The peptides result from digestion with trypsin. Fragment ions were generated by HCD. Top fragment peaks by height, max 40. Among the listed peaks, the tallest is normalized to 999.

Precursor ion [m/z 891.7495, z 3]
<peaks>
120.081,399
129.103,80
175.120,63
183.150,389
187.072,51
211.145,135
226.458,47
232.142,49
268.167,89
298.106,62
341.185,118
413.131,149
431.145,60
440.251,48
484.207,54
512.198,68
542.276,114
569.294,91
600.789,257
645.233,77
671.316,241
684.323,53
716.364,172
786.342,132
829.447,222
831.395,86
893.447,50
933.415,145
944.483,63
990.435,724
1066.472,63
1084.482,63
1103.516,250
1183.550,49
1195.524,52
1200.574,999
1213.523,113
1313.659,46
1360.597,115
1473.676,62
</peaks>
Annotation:
1200.574  y(10)
990.435  y(8)
120.081  Imm-F
183.150  LP-CO internal
600.789  y(10)++
1103.516  y(9)
671.316  y(5)
716.364  PDKVEF internal
413.131  b(4)-H2O
933.415  y(7)
211.145  LP internal
786.342  y(6)
341.185  PDK internal
1360.597  b(12)
542.276  y(4)
1213.523  b(11)
569.294  PDKVE internal
268.167  PLG internal
645.233  b(6)
512.198  b(5)-H2O
175.120  y(1)
1084.482  b(10)
1473.676  b(13)
298.106  b(3)-H2O
431.145  b(4)
484.207  b(9)-H2O++
1195.524  b(11)-H2O
187.072  b(2)
232.142  y(2)
1183.550  y(10)-NH3
440.251  PDKV internal
1313.659  y(11)
Top hit: EGEDVDPDKVEFLPLGFDEFYGR
Reliability: almost certain
Modified residues: none; Chemical formula: C122H173N27O41; Cleavages seen: 15 of 22; Order not shown by the fragments: E1-G2, E3-D4, V5-D6, P7-V10, F20-Y21